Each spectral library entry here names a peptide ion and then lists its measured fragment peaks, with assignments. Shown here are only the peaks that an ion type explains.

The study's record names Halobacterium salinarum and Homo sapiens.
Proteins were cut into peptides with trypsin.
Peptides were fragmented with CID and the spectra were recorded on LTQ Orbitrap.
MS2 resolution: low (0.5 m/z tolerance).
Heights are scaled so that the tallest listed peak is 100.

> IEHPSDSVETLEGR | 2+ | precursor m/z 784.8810
344.2;4 y3-NH3
362.1;7 b3-H2O
380.1;24 b3
575.2;5 y5
595.3;8 y11++
654.8;62 y12-H2O++
663.8;53 y12++
679.1;7 b6
704.3;6 y6
719.3;3 y13-H2O++
775.7;13 parent-H2O++
890.4;13 y8
891.3;3 y8 M+1
994.4;4 b9
1005.4;3 y9
1074.5;2 y10-H2O
1092.4;13 y10
1093.5;3 y10 M+1
1189.4;100 y11
1190.4;34 y11 M+1
1326.5;3 y12
1337.5;8 b12
Assignment confidence: 0.99

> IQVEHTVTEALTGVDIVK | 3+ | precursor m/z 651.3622
474.2;10 y4
538.2;11 y15+++
545.7;18 b10-H2O++
554.6;48 b10++
573.2;22 y5
602.3;12 b11-H2O++
611.2;88 b11++
630.3;100 y6
661.8;48 b12++
681.3;24 b13-H2O++
690.3;21 b13++ or b6-H2O
731.3;85 y7
739.7;26 b14++
797.3;21 b15++ or y15-H2O++
807.3;13 b7
826.4;36 y8-H2O
844.8;16 b16-H2O++
846.8;40 y16-H2O++
853.9;9 b16++
894.6;11 b17-H2O++
903.2;81 b17++
1037.4;11 b9
Assignment confidence: 0.99

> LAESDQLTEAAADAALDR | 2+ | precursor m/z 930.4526
403.2;21 y3
474.2;33 y4
545.3;38 y5
660.3;69 y6
731.3;100 y7
732.3;21 y7 M+1
739.2;14 b7-H2O
757.2;24 b7
802.3;74 y8
803.3;23 y8 M+1
838.3;11 y16++
840.3;18 b8-H2O
858.3;18 b8
873.4;83 y9
874.3;29 y9 M+1
969.2;21 b9-H2O
987.3;26 b9
1002.3;44 y10
1003.4;22 y10 M+1
1058.3;28 b10
1059.1;16 b10 M+1
1103.4;83 y11
1104.5;31 y11 M+1
1111.3;22 b11-H2O
1129.3;36 b11
1130.3;18 b11 M+1
1182.3;16 b12-H2O
1183.2;10 b12-H2O M+1
1200.3;34 b12
1201.4;12 b12 M+1
1216.4;24 y12
1315.3;19 b13
1316.3;11 b13 M+1
1344.6;16 y13
1386.4;20 b14
1387.4;14 b14 M+1
1457.4;25 b15
1458.4;10 b15 M+1
Assignment confidence: 0.99